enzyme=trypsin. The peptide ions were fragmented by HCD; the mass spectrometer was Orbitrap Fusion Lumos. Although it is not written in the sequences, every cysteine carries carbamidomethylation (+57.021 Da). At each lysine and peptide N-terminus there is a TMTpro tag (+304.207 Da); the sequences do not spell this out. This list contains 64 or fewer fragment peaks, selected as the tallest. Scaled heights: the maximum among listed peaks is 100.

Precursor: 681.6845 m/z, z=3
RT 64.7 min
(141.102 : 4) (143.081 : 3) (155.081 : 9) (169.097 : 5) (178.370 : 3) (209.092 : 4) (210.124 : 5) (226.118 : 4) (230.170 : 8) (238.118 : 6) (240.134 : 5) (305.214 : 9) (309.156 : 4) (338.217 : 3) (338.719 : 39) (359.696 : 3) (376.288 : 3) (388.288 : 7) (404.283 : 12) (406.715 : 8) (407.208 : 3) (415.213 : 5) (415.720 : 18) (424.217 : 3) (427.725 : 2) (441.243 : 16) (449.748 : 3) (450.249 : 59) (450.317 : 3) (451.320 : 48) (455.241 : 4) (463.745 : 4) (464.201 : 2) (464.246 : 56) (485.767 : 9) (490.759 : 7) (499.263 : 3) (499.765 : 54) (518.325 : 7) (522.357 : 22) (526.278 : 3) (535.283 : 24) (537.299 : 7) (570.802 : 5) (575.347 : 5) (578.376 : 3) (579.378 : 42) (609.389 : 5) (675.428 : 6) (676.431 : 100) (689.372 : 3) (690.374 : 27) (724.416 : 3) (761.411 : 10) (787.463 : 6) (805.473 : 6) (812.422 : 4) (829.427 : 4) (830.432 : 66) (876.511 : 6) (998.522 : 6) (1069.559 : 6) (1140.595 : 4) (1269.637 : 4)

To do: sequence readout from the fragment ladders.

For the precursor at m/z 681.6845 in charge state 3+, the neutral mass is 2042.032 Da.

Start at 19.018 (water plus a proton) and follow the y series from the C-terminus:
y1 451.320: +432.302 = K(+304.21)
y2 522.357: +71.037 = A
y3 579.378: +57.021 = G
y4 676.431: +97.053 = P
y5 805.473: +129.042 = E
y6 876.511: +71.038 = A
From the last y ion to the whole peptide (MH+): 1166.53 = a gap of unknown composition

b ions, from the N-terminus, starting at a proton (1.007):
b1 404.283: +403.276 = V with the terminal +304.21
b2 518.325: +114.042 = N
b3 575.347: +57.022 = G
b4 690.374: +115.027 = D
b5 761.411: +71.037 = A

Given the precursor mass, the b ion at 761.411 and the y ion at 876.511 break bonds that are 406.12 apart: a gap of unknown composition

These steps get as far as VNGDA[gap 406.12]AEPGAK, leaving the gaps open.

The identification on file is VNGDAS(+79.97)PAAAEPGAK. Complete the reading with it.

S(+79.97)PAA accounts for the 406.12 gap (calc. 406.125).
The peptide's calculated mass is 2042.033 Da.

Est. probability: 0.99
Explained peaks: y4 at 676.431, b6-H3PO4 at 830.432, y1 at 451.320, y3 at 579.378, y4^2 at 338.719, b4 at 690.374, y2 at 522.357, b1 at 404.283, b5 at 761.411, intact tag at 305.214, internal-PG at 155.081, b2 at 518.325, y5-H2O at 787.463, b9-H3PO4 at 1069.559, b8-H3PO4 at 998.522, y6 at 876.511, y5 at 805.473, internal-PA at 169.097, internal-PAA at 240.134, b3 at 575.347, b11-H3PO4 at 1269.637, b10-H3PO4 at 1140.595, internal-PGA at 226.118, internal-PA-CO at 141.102, internal-AA at 143.081, a1 at 376.288